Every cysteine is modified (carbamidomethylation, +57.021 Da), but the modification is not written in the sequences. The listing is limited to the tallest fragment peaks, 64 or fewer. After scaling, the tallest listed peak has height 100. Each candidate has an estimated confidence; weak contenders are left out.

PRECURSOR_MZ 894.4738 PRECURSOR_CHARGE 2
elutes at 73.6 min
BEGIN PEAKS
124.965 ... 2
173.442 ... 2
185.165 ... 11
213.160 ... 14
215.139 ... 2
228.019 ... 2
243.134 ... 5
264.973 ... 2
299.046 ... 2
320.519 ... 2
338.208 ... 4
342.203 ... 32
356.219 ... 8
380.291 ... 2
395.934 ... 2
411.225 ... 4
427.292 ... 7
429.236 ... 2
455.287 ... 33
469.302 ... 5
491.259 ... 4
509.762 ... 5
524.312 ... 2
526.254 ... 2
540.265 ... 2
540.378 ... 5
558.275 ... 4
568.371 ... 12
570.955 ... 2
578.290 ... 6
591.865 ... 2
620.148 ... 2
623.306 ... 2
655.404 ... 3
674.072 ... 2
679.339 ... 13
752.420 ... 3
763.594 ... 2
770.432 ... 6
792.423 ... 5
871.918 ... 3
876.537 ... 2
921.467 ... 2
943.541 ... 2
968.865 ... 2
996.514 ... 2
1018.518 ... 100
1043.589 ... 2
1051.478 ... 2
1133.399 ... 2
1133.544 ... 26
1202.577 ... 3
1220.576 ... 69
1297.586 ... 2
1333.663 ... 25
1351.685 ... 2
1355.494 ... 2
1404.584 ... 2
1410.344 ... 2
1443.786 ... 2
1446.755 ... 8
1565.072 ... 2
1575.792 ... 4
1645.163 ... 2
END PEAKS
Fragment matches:
185.17: a2
213.16: b2
215.14: internal-IT
243.13: internal-IE
338.21: internal-IEL-H2O
342.20: b3
356.22: internal-IEL
427.29: a4
429.24: internal-LLSD
455.29: b4
469.30: internal-IELL
491.26: y4
509.76: y9 2+
540.38: a5
558.28: y10-H2O 2+
568.37: b5
578.29: y5
655.40: b6
679.34: y6
752.42: b7-H2O
770.43: b7
792.42: y7
921.47: y8
1018.52: y9
1133.54: y10
1202.58: y11-H2O
1220.58: y11
1333.66: y12
1446.76: y13
1575.79: y14
Candidate: VIELLSDPEITSTNTR
Confidence: very high
Chemical formula: C76H130N20O29
Precursor mass error: +1.0 ppm
Share of listed intensity explained: 86%
Bonds covered: 11 of 15
Precursor neutral mass: 1786.933 Da
Order not fixed by the main ion series: V1-I2, T13-R16

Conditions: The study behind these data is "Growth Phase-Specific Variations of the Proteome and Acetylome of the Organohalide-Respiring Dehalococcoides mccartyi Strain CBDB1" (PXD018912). The sample material stems from Dehalococcoides mccartyi CBDB1. Conditions of this sample: strain: CBDB1; material: cells; medium: carbonate-buffered synthetic medium with acetate, hydrogen and 1,2,3-trichlorobenzene. The protease here was trypsin.